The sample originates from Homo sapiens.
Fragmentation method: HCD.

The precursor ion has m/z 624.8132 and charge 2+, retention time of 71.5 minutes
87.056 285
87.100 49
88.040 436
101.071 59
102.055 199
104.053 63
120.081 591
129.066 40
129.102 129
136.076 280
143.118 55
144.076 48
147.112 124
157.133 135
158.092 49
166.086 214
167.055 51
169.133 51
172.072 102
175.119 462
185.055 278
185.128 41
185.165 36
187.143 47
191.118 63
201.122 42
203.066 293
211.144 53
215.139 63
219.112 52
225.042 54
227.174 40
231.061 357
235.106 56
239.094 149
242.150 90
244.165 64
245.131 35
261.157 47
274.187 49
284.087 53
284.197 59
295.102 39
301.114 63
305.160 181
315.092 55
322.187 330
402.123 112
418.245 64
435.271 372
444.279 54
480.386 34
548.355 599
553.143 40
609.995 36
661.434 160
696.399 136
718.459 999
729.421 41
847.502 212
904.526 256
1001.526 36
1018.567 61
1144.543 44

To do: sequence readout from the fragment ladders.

The uncharged mass of the precursor at m/z 624.8132 (2+) is 1247.612 Da.

The y series is read from the C-terminus and starts from water plus a proton (19.018):
y1 175.119: +156.101 = R
y2 322.187: +147.068 = F
y3 435.271: +113.084 = L/I
y4 548.355: +113.084 = L/I
y5 661.434: +113.079 = L/I
y6 718.459: +57.025 = G
y7 847.502: +129.043 = E
y8 904.526: +57.024 = G
y9 1018.567: +114.041 = N
Difference between MH+ and the last y ion: 230.05 = maybe D + D

Beginning at a proton (1.007), read the b ions from the N-terminus:
b2 231.061: +230.054 = maybe D + D
b4 402.123: +171.062 = possibly G + N (order not shown)

These singly charged ions give only part of the sequence: {230.054}NGEGLLLFR. Read L as L or I.

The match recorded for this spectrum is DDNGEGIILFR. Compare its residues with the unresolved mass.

230.054: DD, 230.054 by calculation
Its calculated mass is 1247.615 Da, and the precursor gives 1247.612.

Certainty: confident
Marked peaks:
m/z 87.056: immonium N
m/z 88.040: a1
m/z 102.055: immonium E
m/z 120.081: immonium F
m/z 144.076: internal NG-CO
m/z 158.092: y1-NH3
m/z 172.072: internal NG
m/z 175.119: y1
m/z 203.066: a2
m/z 227.174: internal II
m/z 231.061: b2
m/z 261.157: internal LF
m/z 284.197: internal GII
m/z 301.114: internal NGE
m/z 305.160: y2-NH3
m/z 322.187: y2
m/z 402.123: b4
m/z 418.245: y3-NH3
m/z 435.271: y3
m/z 548.355: y4
m/z 661.434: y5
m/z 718.459: y6
m/z 847.502: y7
m/z 904.526: y8
m/z 1018.567: y9